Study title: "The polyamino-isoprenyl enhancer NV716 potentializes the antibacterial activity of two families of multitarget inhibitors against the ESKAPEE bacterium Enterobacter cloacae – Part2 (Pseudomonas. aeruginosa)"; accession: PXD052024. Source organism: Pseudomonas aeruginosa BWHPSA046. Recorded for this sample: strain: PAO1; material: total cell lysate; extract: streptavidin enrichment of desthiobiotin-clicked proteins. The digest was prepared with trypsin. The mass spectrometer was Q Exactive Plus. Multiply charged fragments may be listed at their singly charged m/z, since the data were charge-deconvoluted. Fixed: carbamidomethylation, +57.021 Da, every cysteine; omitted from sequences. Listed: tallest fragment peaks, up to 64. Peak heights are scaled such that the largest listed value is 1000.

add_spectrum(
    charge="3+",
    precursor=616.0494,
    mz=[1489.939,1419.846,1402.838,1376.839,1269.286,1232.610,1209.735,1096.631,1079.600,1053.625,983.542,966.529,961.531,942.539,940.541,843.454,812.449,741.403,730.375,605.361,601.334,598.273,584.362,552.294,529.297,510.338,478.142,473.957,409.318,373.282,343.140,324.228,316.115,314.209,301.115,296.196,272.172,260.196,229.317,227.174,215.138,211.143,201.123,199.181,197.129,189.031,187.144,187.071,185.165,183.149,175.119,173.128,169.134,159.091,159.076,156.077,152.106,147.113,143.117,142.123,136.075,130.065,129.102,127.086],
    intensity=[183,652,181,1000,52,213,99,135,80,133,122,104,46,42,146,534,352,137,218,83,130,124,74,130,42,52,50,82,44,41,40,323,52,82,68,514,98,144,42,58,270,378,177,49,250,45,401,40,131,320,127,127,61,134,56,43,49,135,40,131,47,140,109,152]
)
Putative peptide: LTVLPILLK[+43.0058]ACAHLLK
Conf.: 90%
Formula: C86H152N22O20S; Theoretical neutral mass: 1845.1274 Da; Error: -0.6 ppm; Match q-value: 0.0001; Protein match: Dihydrolipoyllysine-residue acetyltransferase component of pyruvate dehydrogenase complex (aceF, Q59638); Taxon: Pseudomonas aeruginosa; Measured neutral mass: 1845.126 Da
Assigned peaks: 1419.846 -> y12 | 296.196 -> b3-H2O | 187.144 -> y3(2+) | 812.449 -> y7 | 324.228 -> internal LPI | 215.138 -> b2 | 197.129 -> b2-H2O | 1402.838 -> y12-NH3 | 260.196 -> y2 | 741.403 -> y6 | 147.113 -> y1 | 1096.631 -> y9 | 983.542 -> y8 | 129.102 -> y1-H2O | 966.529 -> y8-NH3 | 605.361 -> y10(2+) | 314.209 -> b3 | 1079.600 -> y9-NH3 | 510.338 -> y4 | 373.282 -> y3